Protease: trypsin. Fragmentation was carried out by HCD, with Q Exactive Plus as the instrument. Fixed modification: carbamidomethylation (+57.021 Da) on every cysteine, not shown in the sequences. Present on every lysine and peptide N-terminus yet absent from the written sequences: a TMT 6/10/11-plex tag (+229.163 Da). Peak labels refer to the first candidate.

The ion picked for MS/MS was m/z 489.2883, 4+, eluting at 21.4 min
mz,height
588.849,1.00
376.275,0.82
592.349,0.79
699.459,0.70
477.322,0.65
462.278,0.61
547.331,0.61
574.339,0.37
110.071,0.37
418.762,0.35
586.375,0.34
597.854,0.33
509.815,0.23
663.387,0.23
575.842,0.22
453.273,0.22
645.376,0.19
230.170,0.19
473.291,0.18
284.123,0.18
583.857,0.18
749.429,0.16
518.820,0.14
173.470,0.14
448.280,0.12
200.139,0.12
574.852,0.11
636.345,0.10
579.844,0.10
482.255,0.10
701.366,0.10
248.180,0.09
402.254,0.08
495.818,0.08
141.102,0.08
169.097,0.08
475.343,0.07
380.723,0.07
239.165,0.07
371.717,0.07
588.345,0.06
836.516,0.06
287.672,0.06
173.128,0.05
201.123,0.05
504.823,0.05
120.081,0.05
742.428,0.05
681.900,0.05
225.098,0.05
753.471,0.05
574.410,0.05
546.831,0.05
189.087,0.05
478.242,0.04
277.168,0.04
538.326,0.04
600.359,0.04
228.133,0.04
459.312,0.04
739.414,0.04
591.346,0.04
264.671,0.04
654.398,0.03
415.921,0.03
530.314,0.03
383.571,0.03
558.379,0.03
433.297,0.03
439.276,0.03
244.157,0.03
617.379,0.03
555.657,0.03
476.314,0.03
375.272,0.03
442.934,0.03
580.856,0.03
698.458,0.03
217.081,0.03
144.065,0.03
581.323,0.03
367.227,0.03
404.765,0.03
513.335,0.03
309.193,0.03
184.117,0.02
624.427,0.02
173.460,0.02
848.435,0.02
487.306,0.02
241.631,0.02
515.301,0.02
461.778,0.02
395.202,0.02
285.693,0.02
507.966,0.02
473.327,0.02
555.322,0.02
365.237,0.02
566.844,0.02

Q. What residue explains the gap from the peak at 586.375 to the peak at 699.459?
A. The residue matching the gap of 113.084 is leucine or isoleucine (L/I), residue mass 113.084.

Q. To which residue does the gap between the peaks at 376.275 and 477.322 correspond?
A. Taking the difference yields 101.047, in agreement with threonine (T), residue mass 101.048.

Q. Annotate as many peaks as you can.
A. 110.071 imm(H), 141.102 int(PA-CO), 169.097 int(PA), 173.128 int(SL-CO), 189.087 int(DT-CO), 201.123 int(SL), 217.081 int(DT), 225.098 int(HS), 230.170 tag ion, 239.165 y2 2+, 284.123 int(PAD), 287.672 y3-H2O 2+, 371.717 y5-H2O 2+, 376.275 y1, 380.723 y5 2+, 395.202 int(HSLG), 402.254 b2, 418.762 b6 2+, 453.273 b7-H2O 2+, 459.312 y2-H2O, 462.278 b7 2+, 473.291 b3, 477.322 y2, 509.815 b8-H2O 2+, 518.820 b8 2+, 538.326 b9-H2O 2+, 547.331 b9 2+, 558.379 a4, 574.339 y3-H2O, 586.375 b4, 588.849 b10-H2O 2+, 592.349 y3, 597.854 b10 2+, 645.376 y4-H2O, 663.387 y4, 681.900 b12 2+, 699.459 b5, 739.414 b13 2+, 742.428 y5-H2O, 836.516 b6

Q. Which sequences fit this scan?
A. TAAILHSLGTPADTK (confident, 99%)

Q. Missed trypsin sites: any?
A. Zero missed sites.

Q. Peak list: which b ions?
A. b2, b3, b4, b5, b6, b7, b8, b9, b10, b12 and b13.

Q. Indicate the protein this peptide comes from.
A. DUF1237 domain-containing protein (CTHT_0034030, G0S635, Chaetomium thermophilum), residues 356 to 370.

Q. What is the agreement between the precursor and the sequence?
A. Theoretical m/z 489.2898; mass error -3.1 ppm.